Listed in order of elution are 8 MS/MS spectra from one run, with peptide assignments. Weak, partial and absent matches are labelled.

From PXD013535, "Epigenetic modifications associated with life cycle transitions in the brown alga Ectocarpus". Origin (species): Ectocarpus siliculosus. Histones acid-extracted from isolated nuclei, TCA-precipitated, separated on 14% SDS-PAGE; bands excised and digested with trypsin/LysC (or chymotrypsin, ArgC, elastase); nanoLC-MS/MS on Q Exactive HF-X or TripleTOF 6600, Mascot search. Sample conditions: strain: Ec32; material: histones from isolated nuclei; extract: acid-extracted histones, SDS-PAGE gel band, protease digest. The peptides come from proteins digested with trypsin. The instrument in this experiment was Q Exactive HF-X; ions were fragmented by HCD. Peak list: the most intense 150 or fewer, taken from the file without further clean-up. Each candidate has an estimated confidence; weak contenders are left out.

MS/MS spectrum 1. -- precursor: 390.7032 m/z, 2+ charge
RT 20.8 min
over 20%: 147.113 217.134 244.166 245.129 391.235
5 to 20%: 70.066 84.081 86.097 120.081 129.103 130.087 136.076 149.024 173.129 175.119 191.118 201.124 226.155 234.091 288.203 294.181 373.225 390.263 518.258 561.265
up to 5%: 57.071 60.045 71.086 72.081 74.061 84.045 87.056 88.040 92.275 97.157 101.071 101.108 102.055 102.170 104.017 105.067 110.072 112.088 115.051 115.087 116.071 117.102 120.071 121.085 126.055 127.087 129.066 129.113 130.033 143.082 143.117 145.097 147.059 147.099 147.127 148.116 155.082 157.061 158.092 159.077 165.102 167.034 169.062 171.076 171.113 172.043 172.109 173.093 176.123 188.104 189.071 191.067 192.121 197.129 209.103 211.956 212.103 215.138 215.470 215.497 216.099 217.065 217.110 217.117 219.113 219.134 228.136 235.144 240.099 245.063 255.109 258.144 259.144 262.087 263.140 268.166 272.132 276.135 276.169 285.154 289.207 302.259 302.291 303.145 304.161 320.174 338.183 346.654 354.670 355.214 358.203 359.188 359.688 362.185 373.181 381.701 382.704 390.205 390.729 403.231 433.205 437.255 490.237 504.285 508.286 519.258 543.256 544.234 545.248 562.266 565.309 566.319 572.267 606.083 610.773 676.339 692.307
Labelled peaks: 175.119 [y_1+], 338.183 [y_2+], 437.255 [y_3+], 508.286 [y_4+], 565.309 [y_5+], 216.099 [b_2+], 158.092 [y_1-NH3+], 320.174 [y_2-H2O+], 255.109 [b_3-H2O+], 87.056 [a_1+], 188.104 [a_2+], 245.129 [a_3+], 381.701 [p-H2O++], 72.081 [V immonium], 74.061 [T immonium], 112.088 [R-NH3 immonium], 129.113 [R immonium], 136.076 [Y immonium], 176.123 [y_1+ M+1]
Potential peptides:
1) NTGAVYR: favoured

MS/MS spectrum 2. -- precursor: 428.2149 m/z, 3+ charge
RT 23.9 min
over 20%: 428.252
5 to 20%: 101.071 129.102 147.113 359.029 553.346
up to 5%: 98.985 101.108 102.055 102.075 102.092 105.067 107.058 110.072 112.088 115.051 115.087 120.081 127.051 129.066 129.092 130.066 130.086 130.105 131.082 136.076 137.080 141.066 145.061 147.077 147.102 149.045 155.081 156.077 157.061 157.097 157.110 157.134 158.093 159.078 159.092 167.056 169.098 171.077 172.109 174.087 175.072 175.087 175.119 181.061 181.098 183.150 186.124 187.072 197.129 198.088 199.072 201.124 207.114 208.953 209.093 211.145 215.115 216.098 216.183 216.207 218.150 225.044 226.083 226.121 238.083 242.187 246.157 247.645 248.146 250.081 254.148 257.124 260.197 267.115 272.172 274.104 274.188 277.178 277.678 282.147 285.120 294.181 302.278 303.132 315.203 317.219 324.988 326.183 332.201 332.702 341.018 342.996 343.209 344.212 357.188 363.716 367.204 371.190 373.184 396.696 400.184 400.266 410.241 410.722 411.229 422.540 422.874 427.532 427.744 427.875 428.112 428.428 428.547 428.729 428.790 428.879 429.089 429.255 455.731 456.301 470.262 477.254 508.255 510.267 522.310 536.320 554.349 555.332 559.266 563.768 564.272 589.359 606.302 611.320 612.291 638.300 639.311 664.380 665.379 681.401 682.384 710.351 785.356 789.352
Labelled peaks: 175.119 [y_1+], 247.645 [y_3++], 455.731 [y_6++], 563.768 [y_8++], 373.184 [b_3+], 559.266 [b_4+], 789.352 [b_6+], 157.110 [y_1-H2O+], 158.093 [y_1-NH3+], 477.254 [y_3-NH3+], 606.302 [y_4-NH3+], 422.540 [p-NH3+++], 102.055 [E immonium], 112.088 [R-NH3 immonium], 136.076 [Y immonium], 159.092 [W immonium], 137.080 [Y immonium M+1], 248.146 [y_3++ M+1], 422.874 [p-NH3+++ M+1], 564.272 [y_8++ M+1]
Potential peptides:
1) RSEWTEYRR: uncertain

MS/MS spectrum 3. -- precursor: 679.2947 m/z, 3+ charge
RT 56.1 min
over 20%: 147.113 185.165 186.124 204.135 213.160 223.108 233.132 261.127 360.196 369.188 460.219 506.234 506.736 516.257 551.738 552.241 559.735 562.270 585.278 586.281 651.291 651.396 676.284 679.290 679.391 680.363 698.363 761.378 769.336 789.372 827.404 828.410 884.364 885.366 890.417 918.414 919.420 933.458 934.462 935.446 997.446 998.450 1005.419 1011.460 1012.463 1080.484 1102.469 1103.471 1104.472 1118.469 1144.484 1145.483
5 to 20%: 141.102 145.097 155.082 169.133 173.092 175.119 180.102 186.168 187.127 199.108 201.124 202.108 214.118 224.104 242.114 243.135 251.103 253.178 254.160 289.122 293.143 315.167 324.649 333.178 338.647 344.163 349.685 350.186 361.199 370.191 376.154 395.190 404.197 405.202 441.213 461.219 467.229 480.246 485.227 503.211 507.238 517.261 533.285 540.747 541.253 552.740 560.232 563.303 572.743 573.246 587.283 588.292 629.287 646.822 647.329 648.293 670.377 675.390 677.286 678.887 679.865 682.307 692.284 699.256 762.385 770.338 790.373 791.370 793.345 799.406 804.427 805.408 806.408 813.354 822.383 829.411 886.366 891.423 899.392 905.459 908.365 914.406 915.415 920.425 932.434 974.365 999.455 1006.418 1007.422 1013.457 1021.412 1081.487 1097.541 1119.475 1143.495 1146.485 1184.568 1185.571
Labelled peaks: -
Potential peptides: no confident match

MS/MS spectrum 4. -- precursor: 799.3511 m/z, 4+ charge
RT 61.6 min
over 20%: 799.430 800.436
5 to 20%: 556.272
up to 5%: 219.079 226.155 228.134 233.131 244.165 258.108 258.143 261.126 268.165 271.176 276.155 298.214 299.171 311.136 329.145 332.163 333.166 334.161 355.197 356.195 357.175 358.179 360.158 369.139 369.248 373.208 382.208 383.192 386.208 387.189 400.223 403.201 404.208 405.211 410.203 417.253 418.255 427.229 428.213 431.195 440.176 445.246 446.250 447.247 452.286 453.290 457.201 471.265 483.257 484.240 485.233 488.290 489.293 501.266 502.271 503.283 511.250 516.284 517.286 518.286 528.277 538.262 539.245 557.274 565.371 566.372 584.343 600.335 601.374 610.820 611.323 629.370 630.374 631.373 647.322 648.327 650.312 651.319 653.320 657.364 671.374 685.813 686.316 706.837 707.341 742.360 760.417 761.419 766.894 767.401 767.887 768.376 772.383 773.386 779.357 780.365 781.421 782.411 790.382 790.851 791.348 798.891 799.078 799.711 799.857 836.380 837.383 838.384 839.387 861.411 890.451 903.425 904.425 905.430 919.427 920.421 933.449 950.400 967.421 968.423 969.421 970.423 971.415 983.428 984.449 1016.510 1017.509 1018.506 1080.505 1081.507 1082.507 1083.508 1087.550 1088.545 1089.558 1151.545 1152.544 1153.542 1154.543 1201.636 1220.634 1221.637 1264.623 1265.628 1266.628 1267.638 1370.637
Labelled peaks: -
Potential peptides: unidentified

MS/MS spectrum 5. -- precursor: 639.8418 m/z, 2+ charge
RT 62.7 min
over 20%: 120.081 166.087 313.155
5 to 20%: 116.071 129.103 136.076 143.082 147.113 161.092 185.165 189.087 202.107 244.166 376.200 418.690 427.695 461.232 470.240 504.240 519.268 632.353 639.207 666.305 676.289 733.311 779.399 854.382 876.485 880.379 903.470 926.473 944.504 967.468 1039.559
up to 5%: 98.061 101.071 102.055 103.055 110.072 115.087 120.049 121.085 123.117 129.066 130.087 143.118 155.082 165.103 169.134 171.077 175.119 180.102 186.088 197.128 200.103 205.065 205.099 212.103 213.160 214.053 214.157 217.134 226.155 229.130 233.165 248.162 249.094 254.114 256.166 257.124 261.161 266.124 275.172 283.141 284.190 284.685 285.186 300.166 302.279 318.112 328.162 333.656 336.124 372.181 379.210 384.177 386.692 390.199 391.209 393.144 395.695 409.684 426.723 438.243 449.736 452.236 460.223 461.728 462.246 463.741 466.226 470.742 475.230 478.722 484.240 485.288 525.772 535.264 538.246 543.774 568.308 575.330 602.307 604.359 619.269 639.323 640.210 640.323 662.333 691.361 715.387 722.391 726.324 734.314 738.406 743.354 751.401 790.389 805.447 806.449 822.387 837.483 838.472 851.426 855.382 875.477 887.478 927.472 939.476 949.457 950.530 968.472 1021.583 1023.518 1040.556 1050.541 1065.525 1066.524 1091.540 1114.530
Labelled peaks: 147.113 [y_1+], 244.166 [y_2+], 805.447 [y_7+], 876.485 [y_8+], 1023.518 [y_9+], 143.082 [b_2+], 256.166 [b_3+], 129.103 [y_1-H2O+], 130.087 [y_1-NH3+], 226.155 [y_2-H2O+], 115.087 [a_2+], 102.055 [E immonium], 120.081 [F immonium], 121.085 [F immonium M+1], 806.449 [y_7+ M+1]
Potential peptides:
1) AALM[Oxidation]AFAETLPK: uncertain
Probably mixed in: STM[Oxidation]GPVHQIFF (2+), giving 166.087 [y_1+], 189.087 [b_2+], 313.155 [y_2+], 336.124 [b_3+], 393.144 [b_4+], 691.361 [y_5+], 726.324 [b_7+], 854.382 [b_8+], 887.478 [y_7+], 944.504 [y_8+], 967.468 [b_9+], 1091.540 [y_9+]

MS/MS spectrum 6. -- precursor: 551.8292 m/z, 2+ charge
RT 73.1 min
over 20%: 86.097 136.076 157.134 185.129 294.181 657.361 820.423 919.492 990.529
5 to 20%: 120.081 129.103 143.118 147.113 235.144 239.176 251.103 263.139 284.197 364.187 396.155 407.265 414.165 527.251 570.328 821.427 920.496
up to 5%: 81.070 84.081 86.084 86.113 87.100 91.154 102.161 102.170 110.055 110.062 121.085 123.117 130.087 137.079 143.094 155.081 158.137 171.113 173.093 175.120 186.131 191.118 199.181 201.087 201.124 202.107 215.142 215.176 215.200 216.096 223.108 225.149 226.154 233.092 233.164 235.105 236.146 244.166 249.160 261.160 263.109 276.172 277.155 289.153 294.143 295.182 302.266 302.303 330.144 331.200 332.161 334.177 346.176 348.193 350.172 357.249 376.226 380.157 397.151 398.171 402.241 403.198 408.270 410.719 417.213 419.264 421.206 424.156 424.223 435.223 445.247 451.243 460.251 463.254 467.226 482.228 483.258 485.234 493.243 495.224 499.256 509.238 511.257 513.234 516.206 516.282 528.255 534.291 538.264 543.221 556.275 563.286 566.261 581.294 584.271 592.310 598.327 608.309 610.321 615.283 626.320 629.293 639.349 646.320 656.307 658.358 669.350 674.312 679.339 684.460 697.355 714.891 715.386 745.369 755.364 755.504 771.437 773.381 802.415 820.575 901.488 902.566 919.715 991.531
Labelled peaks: -
Potential peptides: no confident match
Some peaks fit a peptide that may have been co-isolated: LAVYSYLFK (2+), giving 147.113 [y_1+], 185.129 [b_2+], 284.197 [b_3+], 294.181 [y_2+], 407.265 [y_3+], 534.291 [b_5+], 570.328 [y_4+], 657.361 [y_5+], 697.355 [b_6+], 820.423 [y_6+], 919.492 [y_7+], 990.529 [y_8+]

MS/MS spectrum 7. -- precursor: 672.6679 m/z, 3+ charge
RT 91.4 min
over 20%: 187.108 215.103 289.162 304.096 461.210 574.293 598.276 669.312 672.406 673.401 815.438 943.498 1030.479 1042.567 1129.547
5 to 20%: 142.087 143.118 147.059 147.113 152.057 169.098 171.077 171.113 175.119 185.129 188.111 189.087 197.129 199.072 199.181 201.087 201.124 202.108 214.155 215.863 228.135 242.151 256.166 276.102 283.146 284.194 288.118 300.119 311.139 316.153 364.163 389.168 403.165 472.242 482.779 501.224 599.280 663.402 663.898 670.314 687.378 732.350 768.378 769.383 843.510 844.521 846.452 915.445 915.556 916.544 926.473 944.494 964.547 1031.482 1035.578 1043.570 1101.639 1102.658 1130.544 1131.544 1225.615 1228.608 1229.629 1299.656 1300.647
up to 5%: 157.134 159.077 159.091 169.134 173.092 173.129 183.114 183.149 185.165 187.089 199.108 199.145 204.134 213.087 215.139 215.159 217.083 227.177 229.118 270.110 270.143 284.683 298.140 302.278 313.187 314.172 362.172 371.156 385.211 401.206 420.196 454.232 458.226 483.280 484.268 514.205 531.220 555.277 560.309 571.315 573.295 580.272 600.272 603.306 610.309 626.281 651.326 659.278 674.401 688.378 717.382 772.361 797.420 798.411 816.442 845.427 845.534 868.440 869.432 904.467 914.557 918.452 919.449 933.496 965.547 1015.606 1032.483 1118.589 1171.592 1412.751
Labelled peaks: 147.113 [y_1+], 204.134 [y_2+], 364.163 [y_3+], 501.224 [y_4+], 598.276 [y_5+], 669.312 [y_6+], 768.378 [y_7+], 915.445 [y_8+], 458.226 [y_8++], 1030.479 [y_9+], 1129.547 [y_10+], 1228.608 [y_11+], 1299.656 [y_12+], 1412.751 [y_13+], 215.103 [b_2+], 316.153 [b_3+], 798.411 [y_15-NH3++], 298.140 [b_3-H2O+], 514.205 [b_5-H2O+], 868.440 [b_9-H2O+], 187.108 [a_2+], 256.166 [int ALA], 270.110 [int SEA-H2O], 288.118 [int SEA], 314.172 [int EAL], 362.172 [int VDF], 385.211 [int EALA], 389.168 [int TSEA], 401.206 [int SEAL], 188.111 [a_2+ M+1], 599.280 [y_5+ M+1], 670.314 [y_6+ M+1], 769.383 [y_7+ M+1], 1031.482 [y_9+ M+1], 1032.483 [y_9+ M+2], 1130.544 [y_10+ M+1], 1131.544 [y_10+ M+2]
Potential peptides:
1) DVTSEALAVVDFVAPHC[Carbamidomethyl]GK isolated at M+1: probable

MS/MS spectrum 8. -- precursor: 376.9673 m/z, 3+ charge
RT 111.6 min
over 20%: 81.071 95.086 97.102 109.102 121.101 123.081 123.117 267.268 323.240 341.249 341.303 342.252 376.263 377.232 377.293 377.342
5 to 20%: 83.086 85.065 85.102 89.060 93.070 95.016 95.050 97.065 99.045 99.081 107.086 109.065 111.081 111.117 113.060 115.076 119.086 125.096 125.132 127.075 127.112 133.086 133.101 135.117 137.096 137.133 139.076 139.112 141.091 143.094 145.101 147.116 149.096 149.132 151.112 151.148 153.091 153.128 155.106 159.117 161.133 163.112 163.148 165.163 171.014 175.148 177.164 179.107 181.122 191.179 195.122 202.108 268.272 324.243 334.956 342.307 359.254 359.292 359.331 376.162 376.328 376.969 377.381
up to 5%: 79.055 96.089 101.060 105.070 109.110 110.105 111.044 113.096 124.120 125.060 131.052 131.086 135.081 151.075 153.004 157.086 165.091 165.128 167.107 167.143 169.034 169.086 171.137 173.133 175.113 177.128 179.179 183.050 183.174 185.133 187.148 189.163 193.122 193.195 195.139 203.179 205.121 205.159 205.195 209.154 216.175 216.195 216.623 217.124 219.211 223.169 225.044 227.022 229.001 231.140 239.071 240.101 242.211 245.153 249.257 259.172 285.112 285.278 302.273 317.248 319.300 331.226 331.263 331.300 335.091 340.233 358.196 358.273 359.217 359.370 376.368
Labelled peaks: -
Potential peptides: no peptide assigned